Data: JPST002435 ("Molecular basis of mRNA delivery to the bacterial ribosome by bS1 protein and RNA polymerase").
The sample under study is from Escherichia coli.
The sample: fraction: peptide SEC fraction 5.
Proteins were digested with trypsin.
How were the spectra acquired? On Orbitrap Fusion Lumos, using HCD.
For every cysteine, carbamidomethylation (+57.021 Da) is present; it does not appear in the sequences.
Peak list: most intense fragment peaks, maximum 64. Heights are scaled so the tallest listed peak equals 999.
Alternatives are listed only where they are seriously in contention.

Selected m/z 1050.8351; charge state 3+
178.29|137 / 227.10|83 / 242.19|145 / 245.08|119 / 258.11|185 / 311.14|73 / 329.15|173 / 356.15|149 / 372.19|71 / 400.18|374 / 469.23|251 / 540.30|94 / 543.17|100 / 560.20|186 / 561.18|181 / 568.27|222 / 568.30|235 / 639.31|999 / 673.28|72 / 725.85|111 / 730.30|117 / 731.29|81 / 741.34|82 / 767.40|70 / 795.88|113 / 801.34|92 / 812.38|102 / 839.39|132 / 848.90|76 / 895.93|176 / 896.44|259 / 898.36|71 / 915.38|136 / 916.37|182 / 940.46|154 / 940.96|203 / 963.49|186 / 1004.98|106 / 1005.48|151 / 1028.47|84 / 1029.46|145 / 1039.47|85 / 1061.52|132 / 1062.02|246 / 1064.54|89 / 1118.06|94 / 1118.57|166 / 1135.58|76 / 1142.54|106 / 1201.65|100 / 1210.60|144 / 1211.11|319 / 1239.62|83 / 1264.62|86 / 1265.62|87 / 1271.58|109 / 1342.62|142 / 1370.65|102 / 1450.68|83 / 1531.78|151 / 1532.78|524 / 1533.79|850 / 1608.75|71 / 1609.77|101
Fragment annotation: 245.08 y2 +N(-nh3)E, 561.18 y6, 731.29 y8 +GL, 916.37 y10 +NA, 1029.46 y11 +L, 1142.54 y12 +L, 1271.58 y13 +E, 1342.62 y14 +A, 329.15 b4, 400.18 b5 +A, 568.27 b7 +PA, 639.31 b8 +A, 963.49 b11 +PQV, 1064.54 b12 +T, 1135.58 b13 +A, 1264.62 b14 +E, 1450.68 b16 +DA, 1608.75 b18 +SA, 543.17 y6-18, 898.36 y10-18, 311.14 b4-18, 372.19 a5, 258.11 internal-AGE, 1265.62 b14+i, 1609.77 b18+i
Proposed peptide: AAGEAPAAPQVTAEDASASLAELLNAGLGGSDN(-nh3)E
Match probability: 70%
Other contenders: anything else (30%)